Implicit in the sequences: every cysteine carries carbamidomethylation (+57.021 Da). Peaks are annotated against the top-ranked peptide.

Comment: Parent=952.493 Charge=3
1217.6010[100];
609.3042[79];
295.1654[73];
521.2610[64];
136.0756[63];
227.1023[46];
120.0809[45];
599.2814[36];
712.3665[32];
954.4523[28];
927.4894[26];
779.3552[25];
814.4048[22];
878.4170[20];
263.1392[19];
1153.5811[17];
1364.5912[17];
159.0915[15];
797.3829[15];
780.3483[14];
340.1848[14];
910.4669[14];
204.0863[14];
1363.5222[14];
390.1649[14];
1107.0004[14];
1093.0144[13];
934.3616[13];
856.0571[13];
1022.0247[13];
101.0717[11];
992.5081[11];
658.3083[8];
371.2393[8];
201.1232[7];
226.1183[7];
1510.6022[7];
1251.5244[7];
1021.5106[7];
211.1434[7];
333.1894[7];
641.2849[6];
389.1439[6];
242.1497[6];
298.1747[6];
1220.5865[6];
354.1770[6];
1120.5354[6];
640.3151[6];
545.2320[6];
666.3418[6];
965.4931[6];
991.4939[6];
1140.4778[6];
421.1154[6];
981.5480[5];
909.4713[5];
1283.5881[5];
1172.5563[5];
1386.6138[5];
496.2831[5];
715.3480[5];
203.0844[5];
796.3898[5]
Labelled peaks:
333.1894 y2
779.3552 y6
878.4170 y7
991.4939 y8
1120.5354 y9
1217.6010 y10
609.3042 y10²⁺
1021.5106 y17²⁺
545.2320 b5
658.3083 b6
715.3480 b7
814.4048 b8
927.4894 b9
640.3151 b6-H2O
641.2849 b6-NH3
796.3898 b8-H2O
797.3829 b8-NH3
909.4713 b9-H2O
910.4669 b9-NH3
298.1747 int PLS
340.1848 int IPE
389.1439 int SWD
599.2814 int PLSWD
712.3665 int PLSWDI
101.0717 immonium Q
159.0915 immonium W
Possible peptides:
1. SSQNQLGVLPLSWDIPELVNM[Oxidation]GQWK | strong
Chemical formula: C128H199N33O39S; Theoretical neutral mass: 2854.4324 Da; Bonds covered: 11 of 24; Species: Homo sapiens; Specificity: one end was not made by the enzyme; Residues the ladder does not order: S1-Q5, P10-I15, N20-Q23, W24-K25

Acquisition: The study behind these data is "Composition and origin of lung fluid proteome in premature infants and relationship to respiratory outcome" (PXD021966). The sample was sourced from Homo sapiens. The sample was digested using trypsin. MS2 spectra: HCD, acquired on Q Exactive.